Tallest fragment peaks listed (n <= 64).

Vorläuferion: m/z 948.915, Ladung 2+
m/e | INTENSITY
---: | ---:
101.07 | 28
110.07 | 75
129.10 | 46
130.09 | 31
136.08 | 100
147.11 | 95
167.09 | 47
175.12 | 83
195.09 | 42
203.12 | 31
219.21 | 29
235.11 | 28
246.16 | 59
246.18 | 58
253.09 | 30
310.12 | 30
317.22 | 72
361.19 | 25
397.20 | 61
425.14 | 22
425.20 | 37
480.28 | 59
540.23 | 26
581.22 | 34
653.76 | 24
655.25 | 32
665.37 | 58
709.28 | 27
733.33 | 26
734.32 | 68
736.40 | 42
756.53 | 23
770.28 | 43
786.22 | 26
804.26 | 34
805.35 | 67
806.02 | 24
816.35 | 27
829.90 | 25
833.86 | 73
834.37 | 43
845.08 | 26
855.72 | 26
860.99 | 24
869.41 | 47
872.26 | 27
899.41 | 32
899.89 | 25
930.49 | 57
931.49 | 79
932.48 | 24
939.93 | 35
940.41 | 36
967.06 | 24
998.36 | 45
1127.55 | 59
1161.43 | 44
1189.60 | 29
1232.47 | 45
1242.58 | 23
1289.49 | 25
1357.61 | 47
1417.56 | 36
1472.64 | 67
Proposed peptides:
* VMGHDDDGGNYAGQYAVK | 99%
Theoretical neutral mass: 1895.8108 Da
Intensity explained: 65%
Bonds covered: 14 of 17
Residues whose order the peaks leave open: V1-M2, G8-N10
Assigned peaks: 101.07: imm. Q | 110.07: imm. H | 129.10: y1-18 | 130.09: y1-17 | 136.08: imm. Y | 147.11: y1 | 167.09: internal-GH-28 | 195.09: internal-GH | 203.12: a2 | 235.11: internal-YA | 246.18: y2 | 253.09: internal-HD | 310.12: internal-GHD | 317.22: y3 | 397.20: a4 | 425.14: internal-GHDD | 425.20: b4 | 480.28: y4 | 540.23: b5 | 581.22: b11(2+) | 655.25: b6 | 665.37: y6 | 709.28: b14(2+) | 736.40: y7 | 770.28: b7 | 805.35: y15(2+) | 833.86: y16(2+) | 939.93: precursor-18(2+) | 940.41: precursor-17(2+) | 998.36: b10 | 1127.55: y11 | 1161.43: b11 | 1232.47: b12 | 1242.58: y12 | 1289.49: b13 | 1357.61: y13 | 1417.56: b14 | 1472.64: y14

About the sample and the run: Digestion was done with trypsin. Acquisition instrument: Q Exactive.